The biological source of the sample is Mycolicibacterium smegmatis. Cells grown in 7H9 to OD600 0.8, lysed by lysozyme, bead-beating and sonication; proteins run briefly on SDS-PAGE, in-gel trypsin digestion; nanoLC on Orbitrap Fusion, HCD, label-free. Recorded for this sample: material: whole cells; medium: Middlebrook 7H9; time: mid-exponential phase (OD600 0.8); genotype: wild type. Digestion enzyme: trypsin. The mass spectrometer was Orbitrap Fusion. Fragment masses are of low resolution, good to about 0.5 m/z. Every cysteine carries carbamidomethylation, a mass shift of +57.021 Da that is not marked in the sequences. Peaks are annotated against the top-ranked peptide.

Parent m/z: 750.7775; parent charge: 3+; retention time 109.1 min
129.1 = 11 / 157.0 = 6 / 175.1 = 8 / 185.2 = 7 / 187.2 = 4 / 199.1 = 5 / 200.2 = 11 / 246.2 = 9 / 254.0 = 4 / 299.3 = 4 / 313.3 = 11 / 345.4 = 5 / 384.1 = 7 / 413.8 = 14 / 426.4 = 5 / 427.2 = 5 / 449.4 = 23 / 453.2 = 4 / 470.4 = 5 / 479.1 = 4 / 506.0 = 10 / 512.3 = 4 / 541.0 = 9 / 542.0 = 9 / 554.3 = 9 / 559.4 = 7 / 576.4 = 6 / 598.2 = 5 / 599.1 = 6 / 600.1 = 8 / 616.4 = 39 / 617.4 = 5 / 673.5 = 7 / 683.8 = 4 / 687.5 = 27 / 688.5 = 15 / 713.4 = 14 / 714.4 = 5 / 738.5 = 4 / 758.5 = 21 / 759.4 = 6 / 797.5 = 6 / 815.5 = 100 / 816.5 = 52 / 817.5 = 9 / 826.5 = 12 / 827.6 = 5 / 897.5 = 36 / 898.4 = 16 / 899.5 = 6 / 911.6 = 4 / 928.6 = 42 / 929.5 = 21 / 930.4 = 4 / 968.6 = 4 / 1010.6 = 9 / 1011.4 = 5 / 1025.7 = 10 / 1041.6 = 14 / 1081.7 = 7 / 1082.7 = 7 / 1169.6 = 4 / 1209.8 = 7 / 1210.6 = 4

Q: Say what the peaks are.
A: 129.1 is b2; 175.1 is y1; 246.2 is y2; 413.8 is b8++; 449.4 is b9++; 506.0 is b10++; 559.4 is y5; 576.4 is y12-H2O++; 616.4 is y6; 617.4 is y6 13C; 687.5 is y7; 688.5 is y7 13C; 713.4 is b7; 714.4 is b7 13C; 758.5 is y8; 759.4 is y8 13C; 797.5 is y9-H2O; 815.5 is y9; 816.5 is y9 13C; 826.5 is b8; 827.6 is b8 13C; 897.5 is b9; 898.4 is b9 13C; 911.6 is y10-NH3; 928.6 is y10; 929.5 is y10 13C; 1010.6 is b10; 1041.6 is y11; 1081.7 is b11; 1169.6 is y12; 1209.8 is b12; 1210.6 is b12 13C

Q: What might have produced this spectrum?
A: GAKDVELLALAQLIGAAGTLVAR
Posterior probability: 0.99
Other possibilities: none in contention

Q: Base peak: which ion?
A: m/z 815.5 represents y9, namely the last 9 residues (GAAGTLVAR), charge 1+.